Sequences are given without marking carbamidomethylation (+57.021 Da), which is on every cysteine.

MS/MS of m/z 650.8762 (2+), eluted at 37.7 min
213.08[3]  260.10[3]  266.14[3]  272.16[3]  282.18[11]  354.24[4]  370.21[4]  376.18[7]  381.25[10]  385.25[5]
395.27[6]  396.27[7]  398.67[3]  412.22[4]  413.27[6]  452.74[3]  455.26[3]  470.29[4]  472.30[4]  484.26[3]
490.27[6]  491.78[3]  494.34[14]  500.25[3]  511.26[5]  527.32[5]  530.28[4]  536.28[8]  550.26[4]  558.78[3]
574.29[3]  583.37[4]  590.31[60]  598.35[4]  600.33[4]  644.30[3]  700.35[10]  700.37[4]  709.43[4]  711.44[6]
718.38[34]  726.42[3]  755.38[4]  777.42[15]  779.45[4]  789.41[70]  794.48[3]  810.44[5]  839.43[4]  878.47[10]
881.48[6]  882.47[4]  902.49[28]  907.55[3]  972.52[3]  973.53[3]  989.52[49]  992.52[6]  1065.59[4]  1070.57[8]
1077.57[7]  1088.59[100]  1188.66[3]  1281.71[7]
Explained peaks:
ion	m/z
y3 +NDK	376.18
y5 +TL	590.31
y6 +Q	718.38
y7 +A	789.41
y8 +L	902.49
y9 +S	989.52
y10 +V	1088.59
b7	711.44
y6-18	700.37
y10-18	1070.57
y10-17^2	536.28
b4-18	381.25
b5-18	494.34
b8-18	794.48
b9-18	907.55
Suggested sequence: LVVSLAQTLNDK - 0.99
PTMs: none | Mass error: -1.5 ppm | Cleavages seen: 7 of 11 | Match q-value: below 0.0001 | Protein match: Zinc-dependent metalloprotease, MMP subfamily 2 (CCNA_03467, A0A0H3CF07) | Taxon: Caulobacter vibrioides | Order taken from the database: L1-V2, T8-L9, N10-K12

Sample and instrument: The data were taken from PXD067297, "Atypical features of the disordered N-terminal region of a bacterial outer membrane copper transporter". The sample comes from Caulobacter vibrioides NA1000. The sample: strain: NA1000; medium: PYE. The proteins underwent trypsin digestion. Acquired on timsTOF Pro.